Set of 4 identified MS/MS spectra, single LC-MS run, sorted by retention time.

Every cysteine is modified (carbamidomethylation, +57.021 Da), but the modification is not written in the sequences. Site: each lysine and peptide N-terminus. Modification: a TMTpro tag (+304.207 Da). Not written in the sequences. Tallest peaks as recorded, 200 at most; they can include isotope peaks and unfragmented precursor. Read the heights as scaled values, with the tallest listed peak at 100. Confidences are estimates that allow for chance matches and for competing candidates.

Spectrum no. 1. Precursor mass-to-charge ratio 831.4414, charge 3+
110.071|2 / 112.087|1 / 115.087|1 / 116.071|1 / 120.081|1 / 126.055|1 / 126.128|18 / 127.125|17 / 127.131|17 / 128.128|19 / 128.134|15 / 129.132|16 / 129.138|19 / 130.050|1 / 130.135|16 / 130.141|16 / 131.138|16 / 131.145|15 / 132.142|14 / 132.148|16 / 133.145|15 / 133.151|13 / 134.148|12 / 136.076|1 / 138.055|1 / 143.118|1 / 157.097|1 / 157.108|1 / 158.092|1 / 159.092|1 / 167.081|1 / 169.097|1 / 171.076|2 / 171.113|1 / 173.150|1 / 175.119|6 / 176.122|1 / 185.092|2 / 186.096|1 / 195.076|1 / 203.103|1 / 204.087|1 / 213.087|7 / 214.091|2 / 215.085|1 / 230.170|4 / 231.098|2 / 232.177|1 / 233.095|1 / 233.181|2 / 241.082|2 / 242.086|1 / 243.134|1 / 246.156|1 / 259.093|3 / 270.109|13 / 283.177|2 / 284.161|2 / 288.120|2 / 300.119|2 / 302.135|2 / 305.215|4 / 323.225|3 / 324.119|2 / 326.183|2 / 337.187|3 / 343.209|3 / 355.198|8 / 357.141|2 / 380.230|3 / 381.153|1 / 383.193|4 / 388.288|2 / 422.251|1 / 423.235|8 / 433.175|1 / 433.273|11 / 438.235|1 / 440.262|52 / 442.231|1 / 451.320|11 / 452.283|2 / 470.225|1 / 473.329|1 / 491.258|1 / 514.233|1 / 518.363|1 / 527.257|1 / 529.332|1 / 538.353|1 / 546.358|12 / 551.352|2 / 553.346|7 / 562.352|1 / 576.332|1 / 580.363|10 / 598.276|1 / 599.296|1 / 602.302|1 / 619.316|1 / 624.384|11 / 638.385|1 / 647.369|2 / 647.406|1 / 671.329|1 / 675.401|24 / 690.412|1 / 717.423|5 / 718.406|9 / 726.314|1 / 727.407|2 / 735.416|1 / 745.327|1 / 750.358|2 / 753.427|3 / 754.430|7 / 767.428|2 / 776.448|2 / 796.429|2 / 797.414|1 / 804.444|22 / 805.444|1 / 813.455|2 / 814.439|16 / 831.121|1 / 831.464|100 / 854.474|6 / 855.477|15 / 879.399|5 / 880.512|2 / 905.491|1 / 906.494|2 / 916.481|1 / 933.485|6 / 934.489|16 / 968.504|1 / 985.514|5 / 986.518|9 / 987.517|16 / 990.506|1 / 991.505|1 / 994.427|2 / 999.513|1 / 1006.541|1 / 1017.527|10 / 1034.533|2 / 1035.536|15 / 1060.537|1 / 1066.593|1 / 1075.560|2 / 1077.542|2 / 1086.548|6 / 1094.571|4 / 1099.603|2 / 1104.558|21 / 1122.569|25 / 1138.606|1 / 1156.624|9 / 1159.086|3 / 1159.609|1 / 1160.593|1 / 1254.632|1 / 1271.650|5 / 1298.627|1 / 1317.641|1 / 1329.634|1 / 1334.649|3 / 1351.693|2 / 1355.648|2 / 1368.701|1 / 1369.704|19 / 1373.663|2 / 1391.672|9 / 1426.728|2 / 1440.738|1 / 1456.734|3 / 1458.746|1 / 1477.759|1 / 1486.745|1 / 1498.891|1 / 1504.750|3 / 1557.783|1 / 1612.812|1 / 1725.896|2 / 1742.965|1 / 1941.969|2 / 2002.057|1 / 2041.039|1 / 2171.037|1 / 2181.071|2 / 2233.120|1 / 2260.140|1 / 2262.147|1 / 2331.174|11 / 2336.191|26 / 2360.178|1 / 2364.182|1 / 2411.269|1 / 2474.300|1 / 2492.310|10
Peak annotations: [(128.128, "reporter"), (129.138, "reporter"), (126.128, "reporter"), (127.131, "reporter"), (127.125, "reporter"), (130.141, "reporter"), (129.132, "reporter"), (131.138, "reporter"), (130.135, "reporter"), (132.148, "reporter"), (131.145, "reporter"), (128.134, "reporter"), (133.145, "reporter"), (132.142, "reporter"), (133.151, "reporter"), (134.148, "reporter"), (2492.310, "p"), (175.119, "y1"), (879.399, "y7"), (305.215, "intact tag"), (452.283, "b1"), (1941.969, "y13"), (994.427, "y8"), (767.428, "b4"), (1426.728, "y9"), (750.358, "y6"), (880.512, "b5"), (551.352, "b2"), (1725.896, "y11"), (120.081, "imm F"), (1742.965, "b9"), (2041.039, "y14"), (1159.609, "b14++"), (1498.891, "b7"), (159.092, "imm W"), (1612.812, "y10"), (176.122, "y1 13C"), (491.258, "y4"), (2002.057, "b11"), (619.316, "y5"), (158.092, "y1-NH3"), (1066.593, "b6"), (157.108, "y1-H2O"), (112.087, "imm R-NH3"), (638.385, "b3")]
Peptide call: FVSELWKDEMQSTQR (very likely)
Error: -0.1 ppm
Cleavages seen: 12 of 14
Another precursor seems to contribute: QLEEETSPDGIMTEALPPAR (3+), giving y2 246.156, y3 343.209, y4 440.262, b2 546.358, y5 553.346, y6 624.384, b3 675.401, y7 753.427, b4 804.444, y8 854.474, b5 933.485, y9 985.514, b6 1034.533

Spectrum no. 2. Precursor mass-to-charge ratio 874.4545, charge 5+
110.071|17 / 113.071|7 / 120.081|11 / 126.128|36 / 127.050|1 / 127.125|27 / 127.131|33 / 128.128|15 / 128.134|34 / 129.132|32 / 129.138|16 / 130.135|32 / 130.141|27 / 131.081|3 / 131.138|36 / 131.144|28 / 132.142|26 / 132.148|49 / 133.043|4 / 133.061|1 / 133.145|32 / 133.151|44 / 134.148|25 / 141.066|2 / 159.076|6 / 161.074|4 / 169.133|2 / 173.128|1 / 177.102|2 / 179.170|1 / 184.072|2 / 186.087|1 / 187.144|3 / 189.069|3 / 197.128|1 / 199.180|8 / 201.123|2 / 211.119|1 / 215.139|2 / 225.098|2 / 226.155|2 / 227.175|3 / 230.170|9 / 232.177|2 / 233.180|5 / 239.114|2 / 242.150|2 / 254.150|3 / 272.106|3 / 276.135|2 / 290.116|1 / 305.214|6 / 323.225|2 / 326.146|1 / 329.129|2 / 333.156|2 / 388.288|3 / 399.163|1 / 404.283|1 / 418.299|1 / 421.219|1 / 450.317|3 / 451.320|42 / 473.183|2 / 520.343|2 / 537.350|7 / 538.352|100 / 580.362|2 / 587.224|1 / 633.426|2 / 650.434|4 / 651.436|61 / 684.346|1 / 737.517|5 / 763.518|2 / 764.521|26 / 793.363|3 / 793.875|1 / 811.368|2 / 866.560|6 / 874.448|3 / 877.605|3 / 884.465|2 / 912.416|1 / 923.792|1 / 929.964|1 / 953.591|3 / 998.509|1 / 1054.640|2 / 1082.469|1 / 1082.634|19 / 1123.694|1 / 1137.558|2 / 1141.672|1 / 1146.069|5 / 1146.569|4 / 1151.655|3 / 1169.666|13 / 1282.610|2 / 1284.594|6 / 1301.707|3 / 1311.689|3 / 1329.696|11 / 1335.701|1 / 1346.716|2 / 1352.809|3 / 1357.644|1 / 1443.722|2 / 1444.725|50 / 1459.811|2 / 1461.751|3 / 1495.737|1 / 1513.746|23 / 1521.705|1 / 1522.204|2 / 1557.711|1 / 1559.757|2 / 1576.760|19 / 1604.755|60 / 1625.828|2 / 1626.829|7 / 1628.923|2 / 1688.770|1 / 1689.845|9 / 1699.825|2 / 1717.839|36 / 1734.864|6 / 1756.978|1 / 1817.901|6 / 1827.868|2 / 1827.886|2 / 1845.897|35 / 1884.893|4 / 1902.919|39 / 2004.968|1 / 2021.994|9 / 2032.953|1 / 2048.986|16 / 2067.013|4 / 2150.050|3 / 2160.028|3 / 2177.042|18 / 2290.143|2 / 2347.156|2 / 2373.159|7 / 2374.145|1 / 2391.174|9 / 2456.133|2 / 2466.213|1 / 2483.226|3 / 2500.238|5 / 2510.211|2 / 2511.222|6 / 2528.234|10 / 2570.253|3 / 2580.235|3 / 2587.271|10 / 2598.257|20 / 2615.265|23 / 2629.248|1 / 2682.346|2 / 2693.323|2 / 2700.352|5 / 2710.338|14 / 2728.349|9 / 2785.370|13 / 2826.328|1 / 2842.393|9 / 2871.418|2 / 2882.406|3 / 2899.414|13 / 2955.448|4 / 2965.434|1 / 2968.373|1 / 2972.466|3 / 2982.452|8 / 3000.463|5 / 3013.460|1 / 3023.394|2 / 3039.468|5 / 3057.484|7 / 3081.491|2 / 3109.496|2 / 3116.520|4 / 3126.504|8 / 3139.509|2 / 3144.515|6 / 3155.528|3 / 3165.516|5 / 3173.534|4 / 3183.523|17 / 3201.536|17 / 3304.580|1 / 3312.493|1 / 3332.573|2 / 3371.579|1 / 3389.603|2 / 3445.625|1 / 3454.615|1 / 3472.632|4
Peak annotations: [(538.352, "y2"), (651.436, "y3"), (1604.755, "b8"), (1444.725, "b7"), (132.148, "reporter"), (133.151, "reporter"), (451.320, "y1"), (1902.919, "b11"), (1717.839, "b9"), (126.128, "reporter"), (131.138, "reporter"), (1845.897, "b10"), (128.134, "reporter"), (127.131, "reporter"), (129.132, "reporter"), (133.145, "reporter"), (130.135, "reporter"), (131.144, "reporter"), (127.125, "reporter"), (130.141, "reporter"), (764.521, "y4"), (132.142, "reporter"), (134.148, "reporter"), (2598.257, "b17-H2O"), (1576.760, "a8"), (1082.634, "b4"), (110.071, "imm H"), (129.138, "reporter"), (128.128, "reporter"), (1169.666, "b5"), (120.081, "imm F"), (1329.696, "b6"), (1689.845, "a9"), (199.180, "int LL-CO"), (866.560, "b2"), (2511.222, "b16-H2O"), (305.214, "intact tag"), (159.076, "int GT"), (1817.901, "a10"), (737.517, "b1"), (1146.069, "b14++"), (1146.569, "b14++ 13C"), (133.043, "imm C(cam)"), (161.074, "int GM-CO"), (1884.893, "b11-H2O"), (272.106, "int MGT-H2O"), (189.069, "int GM"), (953.591, "b3"), (1301.707, "a6"), (2160.028, "b13-H2O"), (877.605, "y5"), (1151.655, "b5-H2O"), (227.175, "int LL"), (187.144, "int LT-CO"), (131.081, "int GT-CO"), (1311.689, "b6-H2O"), (2882.406, "b21-H2O"), (333.156, "int QGF"), (141.066, "int GT-H2O"), (1827.886, "b10-H2O"), (239.114, "int TH"), (215.139, "int LT"), (225.098, "int HS"), (1137.558, "b14-NH3++"), (1054.640, "a4"), (520.343, "y2-H2O"), (633.426, "y3-H2O"), (1699.825, "b9-H2O"), (201.123, "int SL"), (276.135, "int FQ"), (242.150, "int LQ"), (2032.953, "b12-NH3"), (326.146, "int THS"), (793.875, "b8-H2O++"), (290.116, "int MGT"), (1141.672, "a5"), (211.119, "int TH-CO"), (173.128, "int SL-CO"), (197.128, "int LT-H2O"), (186.087, "int QG")]
Peptide call: KESESCDCLQGFQLTHSLGGGTGSGMGTLLISK (near certain)
Error: -0.5 ppm
Cleavages seen: 17 of 32

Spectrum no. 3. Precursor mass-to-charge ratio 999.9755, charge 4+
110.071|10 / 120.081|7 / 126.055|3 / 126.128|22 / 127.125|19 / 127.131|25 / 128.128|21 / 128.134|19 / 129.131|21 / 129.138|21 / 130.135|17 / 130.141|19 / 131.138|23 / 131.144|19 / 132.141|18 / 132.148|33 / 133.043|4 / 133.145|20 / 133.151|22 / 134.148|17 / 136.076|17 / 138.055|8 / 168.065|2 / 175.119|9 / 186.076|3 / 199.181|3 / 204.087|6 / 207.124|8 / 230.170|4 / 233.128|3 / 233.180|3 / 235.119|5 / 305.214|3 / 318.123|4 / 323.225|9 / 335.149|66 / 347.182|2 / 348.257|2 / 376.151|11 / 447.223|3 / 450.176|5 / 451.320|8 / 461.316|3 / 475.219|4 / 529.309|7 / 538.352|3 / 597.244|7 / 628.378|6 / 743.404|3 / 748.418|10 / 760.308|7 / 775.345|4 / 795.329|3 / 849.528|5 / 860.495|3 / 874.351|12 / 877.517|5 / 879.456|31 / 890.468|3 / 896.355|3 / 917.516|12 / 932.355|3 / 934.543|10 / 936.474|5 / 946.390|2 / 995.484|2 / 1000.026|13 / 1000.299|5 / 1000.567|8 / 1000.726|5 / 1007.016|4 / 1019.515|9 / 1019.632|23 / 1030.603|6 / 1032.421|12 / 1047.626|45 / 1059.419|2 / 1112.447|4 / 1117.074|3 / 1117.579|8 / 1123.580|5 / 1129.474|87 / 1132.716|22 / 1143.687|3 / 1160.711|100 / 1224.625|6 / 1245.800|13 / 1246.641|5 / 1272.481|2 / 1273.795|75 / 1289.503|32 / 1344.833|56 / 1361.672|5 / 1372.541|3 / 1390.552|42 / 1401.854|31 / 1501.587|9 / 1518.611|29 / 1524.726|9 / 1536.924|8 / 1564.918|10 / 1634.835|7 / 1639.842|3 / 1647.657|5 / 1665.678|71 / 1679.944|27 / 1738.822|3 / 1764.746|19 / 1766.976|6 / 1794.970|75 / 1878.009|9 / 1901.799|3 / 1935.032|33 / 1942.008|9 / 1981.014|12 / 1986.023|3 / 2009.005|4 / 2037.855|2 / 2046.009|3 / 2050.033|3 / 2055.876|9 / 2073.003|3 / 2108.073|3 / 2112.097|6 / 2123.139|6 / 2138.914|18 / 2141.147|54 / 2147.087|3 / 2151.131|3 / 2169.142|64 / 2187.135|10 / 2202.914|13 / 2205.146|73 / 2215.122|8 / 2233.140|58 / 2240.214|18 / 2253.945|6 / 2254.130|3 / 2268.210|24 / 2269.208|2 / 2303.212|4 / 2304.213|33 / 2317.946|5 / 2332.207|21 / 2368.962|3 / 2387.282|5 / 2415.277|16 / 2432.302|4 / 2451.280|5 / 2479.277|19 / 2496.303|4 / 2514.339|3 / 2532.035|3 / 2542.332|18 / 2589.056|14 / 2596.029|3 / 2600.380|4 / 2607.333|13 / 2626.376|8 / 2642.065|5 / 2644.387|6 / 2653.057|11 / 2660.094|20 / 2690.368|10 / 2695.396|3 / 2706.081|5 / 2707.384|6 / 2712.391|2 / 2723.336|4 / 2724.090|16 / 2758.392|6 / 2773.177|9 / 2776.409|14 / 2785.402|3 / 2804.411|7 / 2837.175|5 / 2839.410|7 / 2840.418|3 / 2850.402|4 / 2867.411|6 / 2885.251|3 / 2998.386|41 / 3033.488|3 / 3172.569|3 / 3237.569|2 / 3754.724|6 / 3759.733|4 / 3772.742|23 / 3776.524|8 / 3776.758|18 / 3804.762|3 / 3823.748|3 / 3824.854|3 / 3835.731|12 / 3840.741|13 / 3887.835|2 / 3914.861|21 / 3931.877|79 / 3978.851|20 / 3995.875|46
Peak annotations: [(1160.711, "b8"), (1129.474, "y9"), (1794.970, "b14"), (1273.795, "b9"), (2205.146, "a18"), (1665.678, "y13"), (335.149, "y2"), (2169.142, "b18-CH4SO"), (2233.140, "b18"), (1344.833, "b10"), (1047.626, "b7"), (1390.552, "y11"), (1935.032, "b16-CH4SO"), (2304.213, "a19"), (132.148, "reporter"), (1289.503, "y10"), (1401.854, "b11"), (1518.611, "y12"), (1679.944, "b13"), (127.131, "reporter"), (2268.210, "b19-CH4SO"), (131.138, "reporter"), (1019.632, "a7"), (133.151, "reporter"), (126.128, "reporter"), (1132.716, "a8"), (129.131, "reporter"), (2332.207, "b19"), (128.128, "reporter"), (129.138, "reporter"), (2660.094, "y23-CH4SO"), (133.145, "reporter"), (127.125, "reporter"), (130.141, "reporter"), (2479.277, "b20"), (131.144, "reporter"), (1764.746, "y14"), (128.134, "reporter"), (2138.914, "y18-CH4SO"), (132.141, "reporter"), (130.135, "reporter"), (136.076, "imm Y"), (134.148, "reporter"), (2724.090, "y23"), (2415.277, "b20-CH4SO"), (2589.056, "y22-CH4SO"), (1245.800, "a9"), (2607.333, "b21"), (2202.914, "y18"), (917.516, "b6-NH3"), (874.351, "y6"), (1981.014, "b16-H2O"), (1032.421, "y8"), (2653.057, "y22"), (1564.918, "b12"), (110.071, "imm H"), (2690.368, "b22-H2O"), (934.543, "b6"), (1942.008, "b15"), (175.119, "y1"), (1501.587, "y12-NH3"), (2055.876, "y17"), (2773.177, "y24-CH4SO"), (1878.009, "b15-CH4SO"), (1117.579, "b18++ 13C"), (2215.122, "b18-H2O"), (1536.924, "a12"), (207.124, "int PH-CO"), (760.308, "y5"), (120.081, "imm F"), (2804.411, "b23-CH4SO"), (597.244, "y4"), (1030.603, "b7-NH3"), (2644.387, "b22-CH4SO"), (2253.945, "y19-CH4SO"), (1766.976, "a14"), (849.528, "a5"), (235.119, "int PH"), (2317.946, "y19"), (2451.280, "a20"), (877.517, "b5"), (2706.081, "y23-H2O"), (2837.175, "y24"), (1647.657, "y13-H2O"), (450.176, "y3"), (318.123, "y2-NH3"), (133.043, "imm C(cam)"), (1112.447, "y9-NH3"), (2850.402, "b23-H2O"), (1117.074, "b18++"), (2596.029, "y21"), (3804.762, "b31-H2O"), (305.214, "intact tag"), (1901.799, "y15"), (2532.035, "y21-CH4SO"), (860.495, "b5-NH3"), (2368.962, "y20-CH4SO"), (461.316, "b1"), (1143.687, "b8-NH3"), (1372.541, "y11-H2O"), (946.390, "y24+++"), (1272.481, "y10-NH3"), (2269.208, "b19-CH4SO 13C"), (3237.569, "b27"), (2037.855, "y17-H2O")]
Peptide call: RPYGVGLLIAGYDDM[Oxidation]GPHVFQTCPSANYFDCR (near certain)
Error: +0.3 ppm
Cleavages seen: 26 of 31

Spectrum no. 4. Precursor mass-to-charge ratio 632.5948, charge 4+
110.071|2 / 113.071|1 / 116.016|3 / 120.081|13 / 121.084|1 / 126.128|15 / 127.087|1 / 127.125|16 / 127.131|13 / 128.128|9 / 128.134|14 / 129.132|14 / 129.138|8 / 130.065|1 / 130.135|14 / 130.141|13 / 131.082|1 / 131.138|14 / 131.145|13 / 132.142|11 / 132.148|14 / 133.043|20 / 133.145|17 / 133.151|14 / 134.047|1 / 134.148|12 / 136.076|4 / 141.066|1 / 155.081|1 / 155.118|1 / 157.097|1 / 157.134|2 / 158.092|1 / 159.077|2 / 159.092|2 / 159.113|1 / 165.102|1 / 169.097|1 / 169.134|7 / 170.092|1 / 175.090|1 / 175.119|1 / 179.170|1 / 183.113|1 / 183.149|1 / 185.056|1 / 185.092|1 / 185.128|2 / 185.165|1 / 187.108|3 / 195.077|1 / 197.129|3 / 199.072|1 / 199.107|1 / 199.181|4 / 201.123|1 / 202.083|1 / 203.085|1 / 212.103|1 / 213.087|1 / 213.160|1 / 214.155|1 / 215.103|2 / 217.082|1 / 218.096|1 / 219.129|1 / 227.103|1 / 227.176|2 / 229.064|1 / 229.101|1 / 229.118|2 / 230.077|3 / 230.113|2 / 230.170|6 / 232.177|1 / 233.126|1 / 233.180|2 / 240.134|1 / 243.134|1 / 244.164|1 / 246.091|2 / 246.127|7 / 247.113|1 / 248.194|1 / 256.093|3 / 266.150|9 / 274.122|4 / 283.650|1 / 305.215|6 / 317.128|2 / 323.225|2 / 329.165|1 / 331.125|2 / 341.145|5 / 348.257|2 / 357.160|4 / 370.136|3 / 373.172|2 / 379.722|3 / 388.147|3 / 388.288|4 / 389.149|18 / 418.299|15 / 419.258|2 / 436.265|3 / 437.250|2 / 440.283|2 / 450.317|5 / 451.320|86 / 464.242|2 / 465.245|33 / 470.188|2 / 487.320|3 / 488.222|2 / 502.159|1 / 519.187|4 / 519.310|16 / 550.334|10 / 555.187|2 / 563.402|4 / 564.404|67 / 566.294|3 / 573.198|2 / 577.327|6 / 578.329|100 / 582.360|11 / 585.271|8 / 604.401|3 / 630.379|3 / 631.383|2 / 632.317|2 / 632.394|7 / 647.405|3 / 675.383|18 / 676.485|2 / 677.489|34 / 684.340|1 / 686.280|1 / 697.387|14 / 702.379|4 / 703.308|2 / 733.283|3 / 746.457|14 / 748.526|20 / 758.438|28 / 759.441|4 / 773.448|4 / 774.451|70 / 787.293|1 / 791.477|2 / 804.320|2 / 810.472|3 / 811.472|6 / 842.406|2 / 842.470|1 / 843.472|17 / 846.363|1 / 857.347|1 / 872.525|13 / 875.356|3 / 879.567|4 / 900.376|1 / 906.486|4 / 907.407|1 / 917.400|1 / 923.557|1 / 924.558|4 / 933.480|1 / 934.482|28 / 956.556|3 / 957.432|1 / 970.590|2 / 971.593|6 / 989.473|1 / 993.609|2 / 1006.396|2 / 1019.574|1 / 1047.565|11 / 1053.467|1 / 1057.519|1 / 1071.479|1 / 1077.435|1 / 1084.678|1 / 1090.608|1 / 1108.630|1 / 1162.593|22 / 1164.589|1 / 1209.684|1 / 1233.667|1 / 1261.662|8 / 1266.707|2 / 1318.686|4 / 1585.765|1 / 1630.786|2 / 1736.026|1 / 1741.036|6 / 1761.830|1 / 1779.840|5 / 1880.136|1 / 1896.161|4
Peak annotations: [(578.329, "b2"), (451.320, "y1"), (774.451, "b4"), (564.404, "y2"), (677.489, "y3"), (465.245, "b1"), (934.482, "b5"), (1162.593, "b7"), (748.526, "y4"), (133.043, "imm C(cam)"), (389.149, "int CID"), (675.383, "b3"), (133.145, "reporter"), (127.125, "reporter"), (126.128, "reporter"), (746.457, "a4"), (133.151, "reporter"), (128.134, "reporter"), (130.135, "reporter"), (129.132, "reporter"), (132.148, "reporter"), (131.138, "reporter"), (130.141, "reporter"), (127.131, "reporter"), (131.145, "reporter"), (134.148, "reporter"), (132.142, "reporter"), (1047.565, "b6"), (550.334, "a2"), (128.128, "reporter"), (1261.662, "b8"), (129.138, "reporter"), (585.271, "int PVCID"), (246.127, "int CI-CO"), (169.134, "int PV-CO"), (305.215, "intact tag"), (1779.840, "b13"), (357.160, "int PVC"), (199.181, "int LL-CO"), (274.122, "int CI"), (879.567, "y5"), (906.486, "a5"), (1318.686, "b9"), (388.147, "int GTDN"), (230.077, "int DN"), (187.108, "int DV-CO"), (197.129, "int PV"), (1630.786, "b12-H2O"), (373.172, "int DVGT"), (331.125, "int TDN"), (157.134, "int AL-CO"), (246.091, "int NM"), (229.118, "int ID"), (993.609, "y6"), (317.128, "int NMA"), (215.103, "int DV"), (159.077, "int GT"), (1266.707, "y9"), (227.176, "int LL"), (437.250, "a1"), (440.283, "y5++"), (185.128, "int AL"), (201.123, "int ID-CO"), (1108.630, "y7"), (684.340, "int PVCIDV"), (1761.830, "b13-H2O"), (217.082, "int TD"), (131.082, "int GT-CO"), (218.096, "int NM-CO"), (1019.574, "a6"), (141.066, "int GT-H2O"), (157.097, "int VG"), (1233.667, "a8"), (203.085, "int MA"), (199.072, "int TD-H2O"), (1209.684, "y8"), (202.083, "int DN-CO"), (134.047, "imm C(cam) 13C"), (175.090, "int MA-CO")]
Peptide call: CLPVCIDVGTDNMALLK (near certain)
Error: -0.2 ppm
Cleavages seen: 16 of 16
Another precursor seems to contribute: IPDQLVILDMK (3+), giving y2 582.360, b3 630.379, y3 697.387, b4 758.438, y4 810.472, y5 923.557, b6 970.590

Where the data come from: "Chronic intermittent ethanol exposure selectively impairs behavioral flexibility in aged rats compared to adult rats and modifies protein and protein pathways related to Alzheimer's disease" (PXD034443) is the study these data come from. Organism: Rattus norvegicus. Sample conditions: material: hippocampus; time: young adult (8 weeks old at start); tmt mix: ethanol gavage and water gavage rats; fraction: 9. Proteolysis was carried out with trypsin. The mass spectrometer used for acquisition was Q Exactive HF.